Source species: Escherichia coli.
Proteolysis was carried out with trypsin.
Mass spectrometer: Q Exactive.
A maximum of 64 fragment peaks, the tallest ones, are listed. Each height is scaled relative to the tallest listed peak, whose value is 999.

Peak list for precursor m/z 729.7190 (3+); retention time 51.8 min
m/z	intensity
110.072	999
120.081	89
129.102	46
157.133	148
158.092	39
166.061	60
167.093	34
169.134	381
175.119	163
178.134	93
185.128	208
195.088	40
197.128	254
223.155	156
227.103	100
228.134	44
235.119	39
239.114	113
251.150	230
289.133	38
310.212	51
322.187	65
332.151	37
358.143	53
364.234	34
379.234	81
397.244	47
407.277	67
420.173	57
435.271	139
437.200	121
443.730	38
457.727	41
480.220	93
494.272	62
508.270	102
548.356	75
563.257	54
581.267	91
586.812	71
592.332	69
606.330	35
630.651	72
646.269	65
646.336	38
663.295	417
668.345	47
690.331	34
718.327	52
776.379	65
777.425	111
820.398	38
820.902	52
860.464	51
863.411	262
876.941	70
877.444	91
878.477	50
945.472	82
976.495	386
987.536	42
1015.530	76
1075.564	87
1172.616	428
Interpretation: IAIHLNDTHPVLSIPEMMR - high, 99%
Error: +0.5 ppm; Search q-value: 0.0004; From protein: Glycogen phosphorylase (glgP, P0AC86); Location: 315-333
Annotated peaks:
175.119	y1
437.200	y3
663.295	y5
332.151	y5 2+
776.379	y6
863.411	y7
976.495	y8
1075.564	y9
1172.616	y10
586.812	y10 2+
820.398	y14 2+
876.941	y15 2+
945.472	y16 2+
630.651	y16 3+
668.345	y17 3+
185.128	b2
435.271	b4
548.356	b5
777.425	b7
878.477	b8
1015.530	b9
508.270	b9 2+
606.330	b11 2+
158.092	y1-NH3
289.133	y2-NH3
420.173	y3-NH3
646.269	y5-NH3
646.336	y11-H2O 2+
860.464	b8-H2O
157.133	a2
407.277	a4
987.536	a9
169.134	internal PV-CO
197.128	internal PV
223.155	internal IH-CO
227.103	internal PE
228.134	internal LN
235.119	internal HP
239.114	internal TH
251.150	internal IH
310.212	internal PVL
322.187	internal AIH
358.143	internal PEM
364.234	internal IHL
397.244	internal PVLS
480.220	internal HLND
110.072	H immonium
820.902	y14 2+ isotope
877.444	y15 2+ isotope